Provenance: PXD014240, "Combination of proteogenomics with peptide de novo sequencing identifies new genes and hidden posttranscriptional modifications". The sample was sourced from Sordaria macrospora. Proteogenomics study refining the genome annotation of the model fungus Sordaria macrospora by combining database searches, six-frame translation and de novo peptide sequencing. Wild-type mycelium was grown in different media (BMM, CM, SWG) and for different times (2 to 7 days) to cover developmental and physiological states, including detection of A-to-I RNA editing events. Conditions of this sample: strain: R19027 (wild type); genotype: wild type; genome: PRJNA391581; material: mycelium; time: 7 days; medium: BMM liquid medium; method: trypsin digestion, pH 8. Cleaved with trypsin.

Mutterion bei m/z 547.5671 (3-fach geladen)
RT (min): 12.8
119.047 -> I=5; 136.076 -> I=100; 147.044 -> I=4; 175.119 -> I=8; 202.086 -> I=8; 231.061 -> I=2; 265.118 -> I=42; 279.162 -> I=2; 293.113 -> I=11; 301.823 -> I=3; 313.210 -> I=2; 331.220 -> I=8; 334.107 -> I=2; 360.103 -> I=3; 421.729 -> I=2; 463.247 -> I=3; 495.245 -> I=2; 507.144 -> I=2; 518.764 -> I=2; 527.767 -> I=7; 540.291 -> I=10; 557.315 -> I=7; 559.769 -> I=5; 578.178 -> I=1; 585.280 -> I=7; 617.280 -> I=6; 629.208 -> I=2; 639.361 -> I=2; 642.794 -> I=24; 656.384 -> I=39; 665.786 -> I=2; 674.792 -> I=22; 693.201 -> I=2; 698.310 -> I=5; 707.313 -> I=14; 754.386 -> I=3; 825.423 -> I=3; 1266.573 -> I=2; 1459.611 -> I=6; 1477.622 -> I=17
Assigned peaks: 175.119 (y1) | 331.220 (y2) | 557.315 (y4) | 279.162 (y4++) | 656.384 (y5) | 421.729 (y7++) | 495.245 (y8++) | 559.769 (y9++) | 617.280 (y10++) | 674.792 (y11++) | 1477.622 (y12) | 293.113 (b2) | 313.210 (y2-H2O) | 540.291 (y4-NH3) | 639.361 (y5-NH3) | 754.386 (y6-NH3) | 825.423 (y7-NH3) | 463.247 (y8-CH4SO++) | 527.767 (y9-CH4SO++) | 585.280 (y10-CH4SO++) | 642.794 (y11-CH4SO++) | 665.786 (y11-H2O++) | 1459.611 (y12-H2O) | 265.118 (a2) | 231.061 (internal DD) | 334.107 (internal M[Oxidation]AD) | 360.103 (internal EDD) | 136.076 (immonium Y)
Best match: YEDDEM[Oxidation]ADVPERR
Match confidence: very high
Elemental formula: C66H101N19O28S; Error: +0.6 ppm; Matched intensity: 87%; Cleavages seen: 10 of 12; Protein: non-specific serine/threonine protein kinase (SMACR_02921, A0A8S8ZXD3); Measured neutral mass: 1639.679 Da; Residues the ladder does not order: A7-D8, P10-E11